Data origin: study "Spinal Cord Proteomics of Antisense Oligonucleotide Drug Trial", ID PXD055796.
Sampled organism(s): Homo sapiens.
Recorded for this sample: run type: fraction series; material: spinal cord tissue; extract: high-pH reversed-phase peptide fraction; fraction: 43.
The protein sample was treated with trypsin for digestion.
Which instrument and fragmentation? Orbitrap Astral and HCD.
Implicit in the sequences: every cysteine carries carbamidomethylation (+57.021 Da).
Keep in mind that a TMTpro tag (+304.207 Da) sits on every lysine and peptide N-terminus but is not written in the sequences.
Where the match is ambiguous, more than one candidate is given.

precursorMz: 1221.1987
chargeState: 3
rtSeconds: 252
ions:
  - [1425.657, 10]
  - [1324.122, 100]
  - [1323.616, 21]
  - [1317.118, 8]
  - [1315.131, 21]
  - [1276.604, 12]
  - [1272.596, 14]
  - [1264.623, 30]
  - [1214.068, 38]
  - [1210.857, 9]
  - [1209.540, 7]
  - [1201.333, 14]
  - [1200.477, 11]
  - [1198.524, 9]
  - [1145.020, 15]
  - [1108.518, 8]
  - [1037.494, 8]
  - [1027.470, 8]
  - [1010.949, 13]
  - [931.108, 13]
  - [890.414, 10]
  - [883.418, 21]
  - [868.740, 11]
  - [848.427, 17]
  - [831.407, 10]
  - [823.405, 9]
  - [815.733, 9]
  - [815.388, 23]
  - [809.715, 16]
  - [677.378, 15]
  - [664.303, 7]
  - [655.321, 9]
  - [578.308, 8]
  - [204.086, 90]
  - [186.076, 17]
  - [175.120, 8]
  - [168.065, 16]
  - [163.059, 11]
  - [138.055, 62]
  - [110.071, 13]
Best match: SDAVSHTGN[Glycan:HexNAc2Hex5]YTCEVTELTR isolated at M+1 - strong
PTMs: an N-glycan of composition HexNAc2Hex5 on N9 | Calculated mass: 3659.5839 Da | Intensity explained: 49% | Protein's organism: Homo sapiens
Interpreted peaks:
| m/z | ion |
|---|---|
| 1324.122 | Y1++ |
| 204.086 | oxonium HexNAc |
| 138.055 | oxonium HexNAc fragment |
| 815.388 | Y0+++ |
| 186.076 | oxonium HexNAc-H2O |
| 168.065 | oxonium HexNAc-2H2O |
| 677.378 | b4 |
| 110.071 | Imm-H |
| 1425.657 | y12-NH3 |
| 175.120 | y1 |
| 1108.518 | y9 |
| 578.308 | b3 |